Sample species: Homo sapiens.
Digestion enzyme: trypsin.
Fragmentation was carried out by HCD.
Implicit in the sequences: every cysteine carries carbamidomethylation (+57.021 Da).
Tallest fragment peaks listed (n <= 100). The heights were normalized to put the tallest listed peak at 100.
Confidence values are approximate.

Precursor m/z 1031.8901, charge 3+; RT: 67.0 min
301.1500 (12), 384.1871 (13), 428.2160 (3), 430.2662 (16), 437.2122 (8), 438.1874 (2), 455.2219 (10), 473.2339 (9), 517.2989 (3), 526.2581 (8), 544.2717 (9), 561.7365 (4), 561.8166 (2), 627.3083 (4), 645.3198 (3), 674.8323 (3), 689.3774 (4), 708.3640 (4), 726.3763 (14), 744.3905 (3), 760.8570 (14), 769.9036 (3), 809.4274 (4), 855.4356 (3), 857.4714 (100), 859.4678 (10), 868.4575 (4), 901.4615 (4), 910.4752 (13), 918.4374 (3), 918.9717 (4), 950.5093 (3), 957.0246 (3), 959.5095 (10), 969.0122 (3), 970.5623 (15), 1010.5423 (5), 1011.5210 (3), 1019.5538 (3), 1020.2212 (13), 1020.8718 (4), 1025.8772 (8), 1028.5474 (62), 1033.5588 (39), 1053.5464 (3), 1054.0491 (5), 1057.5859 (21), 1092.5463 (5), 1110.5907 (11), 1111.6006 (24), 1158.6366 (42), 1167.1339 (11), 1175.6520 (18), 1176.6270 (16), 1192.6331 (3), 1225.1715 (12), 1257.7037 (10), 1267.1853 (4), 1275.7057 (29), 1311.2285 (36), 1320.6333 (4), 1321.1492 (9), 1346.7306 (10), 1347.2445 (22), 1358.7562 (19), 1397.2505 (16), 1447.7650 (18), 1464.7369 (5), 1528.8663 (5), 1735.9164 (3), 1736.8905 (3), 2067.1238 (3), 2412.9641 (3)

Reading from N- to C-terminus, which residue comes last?
K, lysine.

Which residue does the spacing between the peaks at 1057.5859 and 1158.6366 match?
The spacing of 101.0507 matches threonine (T), whose residue mass is 101.0477.

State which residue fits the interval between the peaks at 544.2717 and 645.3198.
It works out to 101.0481, which fits threonine (T) (residue mass 101.0477).

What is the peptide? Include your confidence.
1. AQTTAATVQRPGPGQTGLTVTSLPATASPVSK (prob. 0.99)

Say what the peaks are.
mz,ion
301.15,b3
384.19,b4-H2O
428.22,internal PATAS
430.27,y4
437.21,internal PGPGQ
455.22,b5-H2O
473.23,b5
517.30,y5
526.26,b6-H2O
544.27,b6
627.31,b7-H2O
645.32,b7
689.38,y7
726.38,b8-H2O
744.39,b8
857.47,y9
868.46,b18++
910.48,b19-NH3++
918.97,b19++
959.51,b20-H2O++
970.56,y10
1010.54,b10-H2O
1011.52,b10-NH3
1025.88,precursor-H2O+++
1028.55,b10
1033.56,y22++
1053.55,b22-H2O++
1054.05,b22-NH3++
1057.59,y11
1110.59,b23-NH3++
1111.60,y23++
1158.64,y12
1167.13,y24-NH3++
1175.65,y24++
1225.17,y25++
1257.70,y13
1267.19,y26-NH3++
1275.71,y26++
1311.23,y27++
1346.73,y28++
1358.76,y14
1397.25,y29++
1447.77,y30++
1464.74,b15
1528.87,y16
1735.92,b18